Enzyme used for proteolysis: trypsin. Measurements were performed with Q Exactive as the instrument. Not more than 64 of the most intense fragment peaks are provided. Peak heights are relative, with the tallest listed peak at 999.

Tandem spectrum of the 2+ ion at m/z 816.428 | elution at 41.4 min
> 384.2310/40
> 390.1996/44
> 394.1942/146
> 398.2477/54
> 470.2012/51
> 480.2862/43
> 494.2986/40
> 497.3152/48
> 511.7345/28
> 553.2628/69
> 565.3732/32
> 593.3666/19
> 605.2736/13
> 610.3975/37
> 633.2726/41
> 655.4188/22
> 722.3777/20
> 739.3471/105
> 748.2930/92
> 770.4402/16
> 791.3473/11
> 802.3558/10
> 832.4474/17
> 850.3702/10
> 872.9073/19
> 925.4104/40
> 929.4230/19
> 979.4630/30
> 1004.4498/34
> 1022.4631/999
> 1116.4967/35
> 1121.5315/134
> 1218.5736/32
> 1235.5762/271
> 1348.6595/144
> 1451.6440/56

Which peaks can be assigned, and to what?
{"y4": 390.1996, "b5-NH3": 494.2986, "y8 2+": 511.7345, "y5": 553.2628, "b6-NH3": 593.3666, "b6": 610.3975, "PE(cam)WY internal": 633.2726, "y12-H2O 2+": 722.3777, "y6": 739.3471, "PE(cam)WYD internal": 748.2930, "y7": 925.4104, "y8-H2O": 1004.4498, "y8": 1022.4631, "y9": 1121.5315, "y10": 1235.5762, "y11": 1348.6595}

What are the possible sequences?
IGIINVPE(cam)WYDAGK
Confidence in the match: probable

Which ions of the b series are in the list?
b6.

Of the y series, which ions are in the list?
y4, y5, y6, y7, y8, y9, y10 and y11.

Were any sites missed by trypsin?
No, none.